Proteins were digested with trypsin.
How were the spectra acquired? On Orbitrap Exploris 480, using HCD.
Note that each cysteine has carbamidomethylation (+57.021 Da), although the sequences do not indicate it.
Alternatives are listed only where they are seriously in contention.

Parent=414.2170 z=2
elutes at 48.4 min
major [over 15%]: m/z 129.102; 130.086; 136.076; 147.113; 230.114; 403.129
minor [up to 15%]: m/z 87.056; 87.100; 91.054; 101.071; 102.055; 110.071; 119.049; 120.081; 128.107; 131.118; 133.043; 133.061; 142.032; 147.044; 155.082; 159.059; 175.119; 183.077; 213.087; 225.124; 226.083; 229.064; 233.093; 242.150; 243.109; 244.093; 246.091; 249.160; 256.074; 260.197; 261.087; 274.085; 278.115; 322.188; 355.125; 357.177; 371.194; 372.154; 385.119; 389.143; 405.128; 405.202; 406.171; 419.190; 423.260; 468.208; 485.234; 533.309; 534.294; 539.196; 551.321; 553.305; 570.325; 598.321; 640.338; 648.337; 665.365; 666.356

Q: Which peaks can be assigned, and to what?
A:
230.114: y2
242.150: b2
133.061: y1
213.087: y2-NH3
485.234: b4
101.071: Q immonium
598.321: b5
87.056: N immonium
102.055: E immonium
468.208: b4-NH3
371.194: b3
225.124: b2-NH3
570.325: a5

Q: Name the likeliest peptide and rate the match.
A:
- LQENLPN [highly likely]

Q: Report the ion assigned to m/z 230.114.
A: mz=230.114; ion=y2; description=the last 2 residues (PN), charge 1+